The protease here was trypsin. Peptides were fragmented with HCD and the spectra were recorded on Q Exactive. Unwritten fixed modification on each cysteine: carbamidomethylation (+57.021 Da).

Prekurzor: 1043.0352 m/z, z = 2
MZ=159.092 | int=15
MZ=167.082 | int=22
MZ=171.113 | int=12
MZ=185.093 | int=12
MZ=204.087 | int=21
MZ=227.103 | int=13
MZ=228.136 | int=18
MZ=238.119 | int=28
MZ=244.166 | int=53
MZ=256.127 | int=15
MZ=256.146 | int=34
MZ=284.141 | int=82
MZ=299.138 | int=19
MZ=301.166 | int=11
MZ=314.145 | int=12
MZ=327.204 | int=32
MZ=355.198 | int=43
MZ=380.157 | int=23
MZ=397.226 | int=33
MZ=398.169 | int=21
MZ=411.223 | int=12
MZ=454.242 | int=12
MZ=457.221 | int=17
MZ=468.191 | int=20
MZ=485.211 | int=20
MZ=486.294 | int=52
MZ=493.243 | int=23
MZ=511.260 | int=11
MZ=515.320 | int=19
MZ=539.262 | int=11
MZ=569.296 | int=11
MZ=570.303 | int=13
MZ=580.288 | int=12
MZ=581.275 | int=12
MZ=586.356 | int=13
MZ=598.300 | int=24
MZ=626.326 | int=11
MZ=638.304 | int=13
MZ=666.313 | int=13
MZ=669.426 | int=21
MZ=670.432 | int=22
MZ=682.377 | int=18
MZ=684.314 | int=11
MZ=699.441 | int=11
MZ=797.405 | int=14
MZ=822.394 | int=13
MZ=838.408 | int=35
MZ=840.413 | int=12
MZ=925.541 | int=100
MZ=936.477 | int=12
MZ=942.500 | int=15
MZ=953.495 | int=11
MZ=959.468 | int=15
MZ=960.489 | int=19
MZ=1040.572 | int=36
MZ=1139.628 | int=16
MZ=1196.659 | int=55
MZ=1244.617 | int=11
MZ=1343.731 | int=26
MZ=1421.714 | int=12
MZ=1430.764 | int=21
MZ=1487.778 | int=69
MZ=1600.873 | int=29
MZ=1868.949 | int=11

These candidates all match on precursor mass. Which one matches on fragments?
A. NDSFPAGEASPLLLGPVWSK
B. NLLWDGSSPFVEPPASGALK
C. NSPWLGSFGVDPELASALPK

C. Number of matched b and y ions: 0 for A, 1 for B and 16 for C.

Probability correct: 99%
Fragment ions: y2 (244.166), y5 (515.320), y6 (586.356), y7 (699.441), y9 (925.541), y10 (1040.572), y11 (1139.628), y12 (1196.659), y13 (1343.731), y14 (1430.764), y15 (1487.778), y16 (1600.873), y18++ (942.500), b3 (299.138), b4 (485.211), b5 (598.300), b4-NH3 (468.191), b5-H2O (580.288), b5-NH3 (581.275), b6-NH3 (638.304), a4 (457.221), a5 (570.303), SP-H2O internal (167.082), LG internal (171.113), SP internal (185.093), PE internal (227.103), PW-CO internal (256.146), PW internal (284.141), PWL internal (397.226), PELA internal (411.223), PELASA internal (569.296), W immonium (159.092)